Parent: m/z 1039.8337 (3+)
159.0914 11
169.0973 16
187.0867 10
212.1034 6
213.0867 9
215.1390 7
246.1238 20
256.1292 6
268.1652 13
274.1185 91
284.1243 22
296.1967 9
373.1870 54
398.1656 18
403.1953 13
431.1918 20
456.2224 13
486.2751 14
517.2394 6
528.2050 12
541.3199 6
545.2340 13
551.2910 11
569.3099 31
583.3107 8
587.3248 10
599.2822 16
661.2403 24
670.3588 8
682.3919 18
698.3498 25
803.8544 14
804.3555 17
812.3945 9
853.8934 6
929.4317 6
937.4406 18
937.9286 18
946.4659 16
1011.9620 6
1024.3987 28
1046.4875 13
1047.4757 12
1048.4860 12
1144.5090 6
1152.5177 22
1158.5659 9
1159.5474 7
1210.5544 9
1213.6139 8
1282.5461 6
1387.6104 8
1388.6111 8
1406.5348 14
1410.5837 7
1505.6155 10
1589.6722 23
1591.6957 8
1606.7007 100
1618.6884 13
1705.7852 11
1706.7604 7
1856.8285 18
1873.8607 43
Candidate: SWVLTINPDAFPAVPVEEKPHEPDNDSN
Confidence: 90%
Modifications: none; Calculated mass: 3116.4727 Da; Explained intensity: 70%; Measured neutral mass: 3116.479 Da
Peak labels:
- y6, 661.2403
- y9 +PHE, 1024.3987
- y12 +EEK, 1410.5837
- y14 +PV, 1606.7007
- y14++, 803.8544
- y15 +V, 1705.7852
- y17 +PA, 1873.8607
- y17++, 937.4406
- y19++ +AF, 1046.4875
- y21++ +PD, 1152.5177
- b2 +SW, 274.1185
- b3 +V, 373.1870
- b4 +L, 486.2751
- b5 +T, 587.3248
- y14-NH3, 1589.6722
- y17-NH3, 1856.8285
- b5-H2O, 569.3099
- b6-H2O, 682.3919
- a2, 246.1238
- int(PA), 169.0973
- int(NP), 212.1034
- int(PD), 213.0867
- int(LT), 215.1390
- int(PAV), 268.1652
- int(PDA), 284.1243
- int(VPV), 296.1967
- int(NPDA), 398.1656
- int(PDAF), 431.1918
- int(PVEEK), 583.3107
- int(PDAFPA), 599.2822
- imm(W), 159.0914
- y14++ iso1, 804.3555

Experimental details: Experimental condition: organism: Bdellovibrio bacteriovorus; material: cells; extract: whole cell extract; method: Q Exactive, HCD, 120 min gradient. Protease used: trypsin. The fragments were produced by HCD.